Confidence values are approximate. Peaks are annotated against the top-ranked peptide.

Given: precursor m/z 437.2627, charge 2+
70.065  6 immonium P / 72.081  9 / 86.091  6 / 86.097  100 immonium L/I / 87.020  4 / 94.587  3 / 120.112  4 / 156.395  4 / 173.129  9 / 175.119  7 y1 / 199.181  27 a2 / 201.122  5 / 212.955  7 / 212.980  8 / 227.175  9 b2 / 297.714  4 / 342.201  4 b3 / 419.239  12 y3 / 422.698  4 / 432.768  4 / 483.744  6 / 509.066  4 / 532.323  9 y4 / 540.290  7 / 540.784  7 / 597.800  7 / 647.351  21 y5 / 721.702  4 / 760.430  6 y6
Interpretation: ILDIPFR
Assignment confidence: high, 99%
PTMs: none
Formula: C42H68N10O10
Calculated mass: 872.5120 Da
Bond coverage: 5 of 6
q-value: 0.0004
Measured neutral mass: 872.511 Da
Stretches of unproven order: P5-F6

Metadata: Sample organism: Bos taurus. Conditions of this sample: strain: German Holstein; material: kidney cortex and medulla; medium: total mixed ration, 15% crude protein. Protein cleavage by trypsin. Mass spectrometer: Q Exactive HF.